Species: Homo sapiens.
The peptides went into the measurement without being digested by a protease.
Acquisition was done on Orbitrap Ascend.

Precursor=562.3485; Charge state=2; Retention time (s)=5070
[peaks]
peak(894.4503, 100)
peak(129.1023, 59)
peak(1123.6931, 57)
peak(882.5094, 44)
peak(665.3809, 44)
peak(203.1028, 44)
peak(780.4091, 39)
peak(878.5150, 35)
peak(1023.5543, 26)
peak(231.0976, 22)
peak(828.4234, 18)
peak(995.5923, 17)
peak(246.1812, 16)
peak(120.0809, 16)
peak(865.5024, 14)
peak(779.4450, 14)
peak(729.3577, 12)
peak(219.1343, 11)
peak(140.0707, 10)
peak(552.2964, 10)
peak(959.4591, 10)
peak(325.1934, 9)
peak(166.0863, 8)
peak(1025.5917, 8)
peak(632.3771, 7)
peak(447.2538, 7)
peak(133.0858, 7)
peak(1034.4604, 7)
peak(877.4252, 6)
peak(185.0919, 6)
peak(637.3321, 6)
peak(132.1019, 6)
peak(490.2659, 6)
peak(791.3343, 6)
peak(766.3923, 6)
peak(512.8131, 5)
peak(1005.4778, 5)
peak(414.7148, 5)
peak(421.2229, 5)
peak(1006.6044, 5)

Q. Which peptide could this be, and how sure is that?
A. KIFSGVFVKV (prob. 0.99)

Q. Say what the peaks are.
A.
mz,ion
120.08,imm. F
246.18,y2
632.38,b6
779.45,b7
878.52,b8
882.51,y8
995.59,y9
1006.60,b9
1123.69,precursor
Likely co-fragmented peptide: TENDIRVMF (2+), giving y1 166.09, b2 231.10, y4 552.30, y5 665.38, b6 729.36, y6 780.41, b7 828.42, y7 894.45, b8 959.46